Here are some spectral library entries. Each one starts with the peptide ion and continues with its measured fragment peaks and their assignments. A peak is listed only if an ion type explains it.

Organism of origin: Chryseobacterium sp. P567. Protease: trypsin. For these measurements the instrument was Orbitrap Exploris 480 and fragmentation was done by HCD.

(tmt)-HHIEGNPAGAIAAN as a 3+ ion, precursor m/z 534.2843
{1213.623, 3} [b10] {1142.590, 1} [b9] {917.477, 26} [b6]
{899.470, 1} [b6-H2O] {889.485, 1} [a6] {803.432, 2} [b5]
{746.413, 4} [b4] {617.371, 7} [b3] {607.317, 38} [b10²⁺]
{598.805, 4} [b10-NH3²⁺] {598.312, 1} [b10-H2O²⁺] {571.798, 93} [b9²⁺]
{563.286, 8} [b9-NH3²⁺] {562.794, 2} [b9-H2O²⁺] {543.288, 26} [b8²⁺]
{507.769, 25} [b7²⁺] {504.288, 7} [b2] {499.255, 1} [y6-NH3]
{459.243, 100} [b6²⁺] {450.733, 3} [b6-NH3²⁺] {450.238, 4} [b6-H2O²⁺]
{402.222, 3} [b5²⁺] {373.711, 6} [b4²⁺] {367.228, 4} [b1]
{309.190, 3} [b3²⁺] {297.156, 6} [PAGA internal] {275.135, 2} [y3]
{252.648, 2} [b2²⁺] {230.170, 2} [whole tag] {226.118, 10} [PAG internal]
{204.098, 14} [y2] {187.071, 10} [y2-NH3] {186.087, 2} [y2-H2O]
{185.128, 3} [AI internal] {169.097, 2} [PA internal] {157.134, 2} [AI-CO internal]
{143.081, 4} [AA internal] {141.102, 1} [PA-CO internal] {133.061, 55} [y1]
{116.034, 1} [y1-NH3] {115.086, 3} [AA-CO internal] {110.071, 2} [imm H]
Confidence: 0.99

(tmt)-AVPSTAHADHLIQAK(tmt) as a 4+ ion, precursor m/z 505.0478
{1079.568, 14} [b9] {964.541, 4} [b8] {893.502, 7} [b7]
{801.536, 5} [y5] {756.444, 28} [b6] {738.430, 3} [b6-H2O]
{728.451, 5} [a6] {721.898, 3} [b12²⁺] {688.455, 22} [y4]
{685.407, 14} [b5] {667.396, 7} [b5-H2O] {665.358, 17} [b11²⁺]
{631.363, 7} [y9²⁺] {608.817, 95} [b10²⁺] {599.812, 9} [b10-H2O²⁺]
{584.361, 10} [b4] {575.371, 84} [y3] {566.350, 9} [b4-H2O]
{558.344, 36} [y3-NH3] {557.361, 8} [y3-H2O] {540.287, 100} [b9²⁺]
{531.282, 4} [b9-H2O²⁺] {482.774, 16} [b8²⁺] {461.189, 6} [HADH internal]
{447.312, 72} [y2] {447.255, 18} [b7²⁺] {437.214, 4} [ADHL internal]
{406.214, 10} [b10³⁺] {400.276, 48} [b2] {376.276, 53} [y1]
{372.280, 6} [a2] {324.130, 15} [HAD internal] {301.207, 13} [b1]
{253.093, 5} [DH internal] {242.149, 4} [IQ internal] {230.170, 26} [whole tag]
{225.098, 5} [DH-CO internal] {224.160, 4} [y2²⁺] {209.103, 5} [AH internal]
{110.071, 80} [imm H]
Confidence: 0.90